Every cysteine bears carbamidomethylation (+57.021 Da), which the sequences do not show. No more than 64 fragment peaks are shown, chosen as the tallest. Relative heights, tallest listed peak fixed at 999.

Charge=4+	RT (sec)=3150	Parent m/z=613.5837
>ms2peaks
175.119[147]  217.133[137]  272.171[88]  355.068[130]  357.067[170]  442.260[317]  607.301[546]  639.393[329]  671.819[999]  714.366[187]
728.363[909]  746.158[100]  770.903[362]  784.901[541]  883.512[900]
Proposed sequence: SRGGASTERPVDELLPFTLIHR [highly likely, 90%]
Modified residues: none
Calculated mass: 2450.3030 Da
Matched intensity: 80%
Cleavages seen: 6 of 21
Taxon: Caulobacter vibrioides
Order taken from the database: S1-D12, P16-F17, T18-H21
What each peak is: {"175.119": "y1", "639.393": "y5", "883.512": "y7", "442.260": "y7^2+", "607.301": "b12^2+", "671.819": "b13^2+", "728.363": "b14^2+", "784.901": "b15^2+"}

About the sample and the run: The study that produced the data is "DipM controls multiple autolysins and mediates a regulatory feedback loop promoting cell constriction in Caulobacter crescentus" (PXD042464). Source organism: Caulobacter vibrioides. The sample: strain: NA1000 derivative; material: cells; extract: anti-FLAG co-immunoprecipitation after formaldehyde crosslinking. The protein sample was treated with trypsin for digestion. The spectra come from Q Exactive Plus, and fragmentation was by HCD.